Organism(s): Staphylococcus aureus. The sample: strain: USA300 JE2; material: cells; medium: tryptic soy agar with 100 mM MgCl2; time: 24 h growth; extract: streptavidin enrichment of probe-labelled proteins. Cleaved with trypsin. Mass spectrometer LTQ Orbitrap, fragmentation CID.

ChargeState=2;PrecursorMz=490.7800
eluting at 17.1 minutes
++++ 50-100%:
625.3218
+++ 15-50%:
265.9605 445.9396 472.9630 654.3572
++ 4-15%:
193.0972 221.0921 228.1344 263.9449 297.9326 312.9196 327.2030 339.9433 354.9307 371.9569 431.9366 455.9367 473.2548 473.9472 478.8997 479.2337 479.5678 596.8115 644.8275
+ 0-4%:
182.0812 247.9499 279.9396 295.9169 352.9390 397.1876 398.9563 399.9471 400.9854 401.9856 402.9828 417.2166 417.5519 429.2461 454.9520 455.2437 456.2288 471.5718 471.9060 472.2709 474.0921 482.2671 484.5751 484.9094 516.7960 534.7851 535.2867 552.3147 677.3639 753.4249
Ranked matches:
- INVPQPQGK | 90%
Theoretical neutral mass: 979.5451 Da
Bonds covered: 3 of 8
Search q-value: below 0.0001
From protein: Carbamoyl phosphate synthase large chain (carB, P63739)
Residues: 677-685
Taxon: Staphylococcus aureus
Stretches of unproven order: I1-N2, P4-Q5, P6-K9
Assignments: y4 (429.2461), y6 (654.3572), y7 (753.4249), b2 (228.1344), b3 (327.2030), b5 (552.3147), b5-NH3 (535.2867), parent-NH3++ (482.2671)